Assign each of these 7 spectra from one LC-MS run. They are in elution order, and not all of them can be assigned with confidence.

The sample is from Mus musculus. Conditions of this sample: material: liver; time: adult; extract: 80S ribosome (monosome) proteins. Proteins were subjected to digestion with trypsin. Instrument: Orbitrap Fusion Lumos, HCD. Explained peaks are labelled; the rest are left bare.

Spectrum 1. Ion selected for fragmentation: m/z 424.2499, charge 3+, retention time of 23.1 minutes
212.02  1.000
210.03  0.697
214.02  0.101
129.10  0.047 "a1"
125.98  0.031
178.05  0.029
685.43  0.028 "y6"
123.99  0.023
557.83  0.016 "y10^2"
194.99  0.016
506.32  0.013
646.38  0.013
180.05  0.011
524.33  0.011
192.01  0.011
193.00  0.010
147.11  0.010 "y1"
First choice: (+43.01)-LTEAKPVDKVK [weak, 40%]; else another sequence or form [weak, 60%]
Neutral mass: 1269.728 Da

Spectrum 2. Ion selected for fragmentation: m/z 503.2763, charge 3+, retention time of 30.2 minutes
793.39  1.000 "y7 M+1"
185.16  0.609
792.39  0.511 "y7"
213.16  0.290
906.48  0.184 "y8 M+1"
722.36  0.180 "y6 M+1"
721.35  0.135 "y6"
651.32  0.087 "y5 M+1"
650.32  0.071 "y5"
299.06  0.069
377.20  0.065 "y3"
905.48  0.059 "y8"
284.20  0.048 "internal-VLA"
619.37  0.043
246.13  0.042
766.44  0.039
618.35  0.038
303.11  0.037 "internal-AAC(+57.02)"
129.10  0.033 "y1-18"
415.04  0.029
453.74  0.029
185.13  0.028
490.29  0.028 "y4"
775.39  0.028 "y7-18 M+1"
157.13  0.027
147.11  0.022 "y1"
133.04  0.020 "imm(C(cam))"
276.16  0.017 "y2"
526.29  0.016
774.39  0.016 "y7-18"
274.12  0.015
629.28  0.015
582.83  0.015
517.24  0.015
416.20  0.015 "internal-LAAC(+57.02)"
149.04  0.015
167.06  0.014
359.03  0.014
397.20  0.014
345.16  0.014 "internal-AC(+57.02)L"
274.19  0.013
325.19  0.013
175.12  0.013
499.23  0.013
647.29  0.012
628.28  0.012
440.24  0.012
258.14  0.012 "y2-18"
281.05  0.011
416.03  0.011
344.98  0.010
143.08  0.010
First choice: RGMRVLAAC(+57.02)LTEK selected as M+3 [very strong, 99%]
Neutral mass: 1506.807 Da (M+3 peak)

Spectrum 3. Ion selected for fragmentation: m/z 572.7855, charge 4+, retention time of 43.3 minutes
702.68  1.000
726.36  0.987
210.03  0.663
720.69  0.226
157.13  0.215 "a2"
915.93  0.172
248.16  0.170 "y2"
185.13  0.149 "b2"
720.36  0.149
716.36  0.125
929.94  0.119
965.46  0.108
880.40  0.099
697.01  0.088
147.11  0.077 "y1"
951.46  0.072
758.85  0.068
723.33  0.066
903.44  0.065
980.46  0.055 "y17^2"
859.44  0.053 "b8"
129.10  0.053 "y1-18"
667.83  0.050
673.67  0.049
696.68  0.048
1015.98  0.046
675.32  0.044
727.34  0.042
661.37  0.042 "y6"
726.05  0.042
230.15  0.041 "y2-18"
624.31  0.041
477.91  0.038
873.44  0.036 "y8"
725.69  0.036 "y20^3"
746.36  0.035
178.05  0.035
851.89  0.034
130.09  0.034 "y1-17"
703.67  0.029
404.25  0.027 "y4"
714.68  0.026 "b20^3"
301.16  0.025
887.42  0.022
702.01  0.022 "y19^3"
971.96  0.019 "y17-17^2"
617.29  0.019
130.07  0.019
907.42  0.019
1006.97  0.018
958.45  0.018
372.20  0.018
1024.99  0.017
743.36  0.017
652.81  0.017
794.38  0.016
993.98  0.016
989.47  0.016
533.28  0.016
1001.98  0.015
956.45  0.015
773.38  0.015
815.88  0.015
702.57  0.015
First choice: IASGRPYNPS(-18.01)M(+15.99)SRPDAWGVTK [very weak, 15%]; else IASGRPYNPSM(+15.99)S(-18.01)RPDAWGVTK [very weak, 15%]; else IASGRPYNPSM(+15.99)SRPD(-18.01)AWGVTK [very weak, 5%]; else another sequence or form [moderate, 65%]
Neutral mass: 2287.113 Da

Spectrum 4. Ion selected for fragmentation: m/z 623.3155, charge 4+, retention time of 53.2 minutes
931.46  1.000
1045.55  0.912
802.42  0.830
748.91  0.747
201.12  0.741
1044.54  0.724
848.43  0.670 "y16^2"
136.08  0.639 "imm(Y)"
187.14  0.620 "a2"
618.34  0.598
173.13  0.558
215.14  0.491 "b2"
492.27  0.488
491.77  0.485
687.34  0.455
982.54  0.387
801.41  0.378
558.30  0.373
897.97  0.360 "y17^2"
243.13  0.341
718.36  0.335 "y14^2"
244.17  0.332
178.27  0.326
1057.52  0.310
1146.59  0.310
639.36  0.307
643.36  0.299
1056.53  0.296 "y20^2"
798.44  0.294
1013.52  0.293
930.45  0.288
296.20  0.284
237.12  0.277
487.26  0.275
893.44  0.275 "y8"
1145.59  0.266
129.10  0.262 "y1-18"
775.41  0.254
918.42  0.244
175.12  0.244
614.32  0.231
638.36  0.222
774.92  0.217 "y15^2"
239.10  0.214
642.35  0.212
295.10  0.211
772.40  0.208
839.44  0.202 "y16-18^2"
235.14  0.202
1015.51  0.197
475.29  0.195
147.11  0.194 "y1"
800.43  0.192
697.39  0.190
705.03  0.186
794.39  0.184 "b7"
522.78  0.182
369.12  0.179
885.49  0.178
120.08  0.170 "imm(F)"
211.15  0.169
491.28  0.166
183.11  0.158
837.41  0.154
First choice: LTYSTEVFLDGGKGKPQDSVGYK selected as M+1 [strong, 90%]
Neutral mass: 2489.233 Da (M+1 peak)

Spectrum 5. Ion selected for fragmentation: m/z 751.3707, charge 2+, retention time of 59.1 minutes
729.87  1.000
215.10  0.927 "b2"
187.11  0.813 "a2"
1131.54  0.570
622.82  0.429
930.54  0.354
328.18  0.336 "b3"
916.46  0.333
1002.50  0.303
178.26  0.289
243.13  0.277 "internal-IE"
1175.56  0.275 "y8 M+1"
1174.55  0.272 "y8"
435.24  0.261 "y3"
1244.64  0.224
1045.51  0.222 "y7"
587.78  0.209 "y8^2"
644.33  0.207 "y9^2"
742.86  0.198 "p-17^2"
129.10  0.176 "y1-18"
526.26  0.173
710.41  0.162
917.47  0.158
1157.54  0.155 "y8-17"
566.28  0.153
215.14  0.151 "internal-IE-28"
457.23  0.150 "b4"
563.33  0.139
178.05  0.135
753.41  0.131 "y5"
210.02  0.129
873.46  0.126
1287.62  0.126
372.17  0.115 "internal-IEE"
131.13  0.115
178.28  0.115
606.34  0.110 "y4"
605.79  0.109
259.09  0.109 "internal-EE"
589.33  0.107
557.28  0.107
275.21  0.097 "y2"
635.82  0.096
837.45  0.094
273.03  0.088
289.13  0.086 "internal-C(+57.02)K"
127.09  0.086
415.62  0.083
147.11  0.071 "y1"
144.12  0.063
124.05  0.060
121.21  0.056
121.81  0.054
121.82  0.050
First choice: DVIEEYFK(+43.01)C(+57.02)KK [strong, 90%]
Neutral mass: 1500.727 Da

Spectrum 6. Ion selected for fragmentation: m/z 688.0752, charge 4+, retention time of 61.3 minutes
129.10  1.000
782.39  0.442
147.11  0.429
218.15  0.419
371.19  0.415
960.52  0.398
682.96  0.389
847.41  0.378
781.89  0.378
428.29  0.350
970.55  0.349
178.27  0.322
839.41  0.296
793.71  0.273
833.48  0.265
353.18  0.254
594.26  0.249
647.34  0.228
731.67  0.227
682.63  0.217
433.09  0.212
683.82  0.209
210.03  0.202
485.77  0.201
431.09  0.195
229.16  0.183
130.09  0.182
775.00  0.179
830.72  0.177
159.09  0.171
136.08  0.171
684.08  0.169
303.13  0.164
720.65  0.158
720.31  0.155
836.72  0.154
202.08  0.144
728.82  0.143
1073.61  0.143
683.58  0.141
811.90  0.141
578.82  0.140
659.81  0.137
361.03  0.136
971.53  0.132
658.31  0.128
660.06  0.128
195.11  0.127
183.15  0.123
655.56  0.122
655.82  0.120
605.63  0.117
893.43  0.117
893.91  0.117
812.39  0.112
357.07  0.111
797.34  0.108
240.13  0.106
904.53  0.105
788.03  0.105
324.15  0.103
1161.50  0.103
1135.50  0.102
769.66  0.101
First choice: unknown
Neutral mass: 2748.272 Da

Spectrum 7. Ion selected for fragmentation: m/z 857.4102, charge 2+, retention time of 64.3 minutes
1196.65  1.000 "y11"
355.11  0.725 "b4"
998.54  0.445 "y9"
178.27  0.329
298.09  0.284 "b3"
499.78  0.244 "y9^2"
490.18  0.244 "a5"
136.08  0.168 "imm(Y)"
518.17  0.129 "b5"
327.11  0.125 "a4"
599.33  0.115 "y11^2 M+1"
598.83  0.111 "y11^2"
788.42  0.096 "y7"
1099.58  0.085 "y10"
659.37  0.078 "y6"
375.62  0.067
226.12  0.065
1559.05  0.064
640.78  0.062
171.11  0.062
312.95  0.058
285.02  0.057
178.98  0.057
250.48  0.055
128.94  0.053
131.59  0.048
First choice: C(+39.99)GPGYPTPLEAMKGPR [very weak, 35%]; else another sequence or form [moderate, 65%]
Neutral mass: 1712.806 Da